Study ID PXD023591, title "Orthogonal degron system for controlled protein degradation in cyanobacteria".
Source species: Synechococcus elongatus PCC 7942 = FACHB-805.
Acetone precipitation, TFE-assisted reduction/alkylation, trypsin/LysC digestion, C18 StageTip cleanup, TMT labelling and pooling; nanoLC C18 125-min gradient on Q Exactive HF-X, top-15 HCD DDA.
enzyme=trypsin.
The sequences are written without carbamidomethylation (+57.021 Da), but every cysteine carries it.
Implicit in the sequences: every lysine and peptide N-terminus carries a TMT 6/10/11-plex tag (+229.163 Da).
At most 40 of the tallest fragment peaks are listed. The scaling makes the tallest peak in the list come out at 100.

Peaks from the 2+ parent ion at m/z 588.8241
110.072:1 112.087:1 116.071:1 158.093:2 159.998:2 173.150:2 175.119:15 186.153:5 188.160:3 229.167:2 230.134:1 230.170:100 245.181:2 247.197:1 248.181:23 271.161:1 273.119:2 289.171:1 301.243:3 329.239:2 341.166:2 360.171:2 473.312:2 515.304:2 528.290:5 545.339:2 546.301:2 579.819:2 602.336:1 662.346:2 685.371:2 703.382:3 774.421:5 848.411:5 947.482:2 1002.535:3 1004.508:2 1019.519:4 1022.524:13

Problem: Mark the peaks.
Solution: 230.170 (intact tag); 175.119 (y1); 774.421 (b6); 848.411 (y8); 1002.535 (b8); 703.382 (b5); 301.243 (a1); 329.239 (b1); 273.119 (y2-17); 662.346 (y6); 515.304 (b3); 158.093 (y1-17); 579.819 (p-18(2+)); 685.371 (b5-18); 602.336 (b4); 112.087 (immonium R-17)

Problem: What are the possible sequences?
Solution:
1) VGESTAIDR: 0.99

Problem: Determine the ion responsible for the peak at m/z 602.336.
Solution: The peak at m/z 602.336 is the ion b4, which here means the first 4 residues (VGES), charge 1+.

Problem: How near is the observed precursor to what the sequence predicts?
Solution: Since the calculated m/z is 588.8247, the error works out to -1.1 ppm.